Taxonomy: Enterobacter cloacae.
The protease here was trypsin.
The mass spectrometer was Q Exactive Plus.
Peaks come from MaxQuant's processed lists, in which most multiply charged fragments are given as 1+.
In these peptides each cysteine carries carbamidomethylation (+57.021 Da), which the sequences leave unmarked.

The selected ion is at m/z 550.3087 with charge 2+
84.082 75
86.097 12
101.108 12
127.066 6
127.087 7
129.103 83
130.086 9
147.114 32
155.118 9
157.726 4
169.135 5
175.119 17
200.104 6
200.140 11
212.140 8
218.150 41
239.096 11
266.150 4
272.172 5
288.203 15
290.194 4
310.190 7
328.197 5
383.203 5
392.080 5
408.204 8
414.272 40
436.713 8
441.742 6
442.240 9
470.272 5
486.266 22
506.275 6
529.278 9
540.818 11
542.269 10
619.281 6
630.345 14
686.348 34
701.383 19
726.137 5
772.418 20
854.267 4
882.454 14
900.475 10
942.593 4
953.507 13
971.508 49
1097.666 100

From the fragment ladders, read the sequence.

A neutral mass of 1098.603 Da follows from the precursor at m/z 550.3087 with charge 2+.

y-ion series, C-terminus onward, starting at 19.018 (water plus a proton):
y1 147.114: +128.096 = K
y2 218.150: +71.036 = A
y4 414.272: +196.122 = possibly P + V
y6 630.345: +216.073 = possibly D + T, or E + S
y7 701.383: +71.038 = A
y8 772.418: +71.035 = A
y9 900.475: +128.057 = Q
y10 971.508: +71.033 = A
Intact peptide (MH+) less the final y ion: 128.10 = K

b ions read from the N-terminal end; the starting point is a proton (1.007):
b2 200.140: +199.133 = possibly A + K
b3 328.197: +128.057 = Q
b5 470.272: +142.075 = maybe A + A
b7 686.348: +216.076 = possibly D + T, or E + S
b9 882.454: +196.106 = possibly P + V
b10 953.507: +71.053 = A
Mass difference, last b ion to MH+ minus H2O: 128.09 = K

That gives KAQAA[216.076 Da][196.106 Da]AK; these steps do not settle the rest.

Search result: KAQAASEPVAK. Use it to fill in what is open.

216.076: SE, 216.075 by calculation
196.106: PV, 196.121 by calculation
The whole peptide comes to 1098.603 Da, against 1098.603 measured.

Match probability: 99%
Identified fragments:
129.103 → y1-18
84.082 → imm(K-17)
971.508 → y10
218.150 → y2
414.272 → y4
686.348 → b7
147.114 → y1
486.266 → y10^2
772.418 → y8
701.383 → y7
882.454 → b9
630.345 → y6
953.507 → b10
101.108 → a1
200.140 → b2
900.475 → y9
130.086 → y1-17
310.190 → b3-18
200.104 → AQ internal
441.742 → b9^2
470.272 → b5
383.203 → b8-18^2
328.197 → b3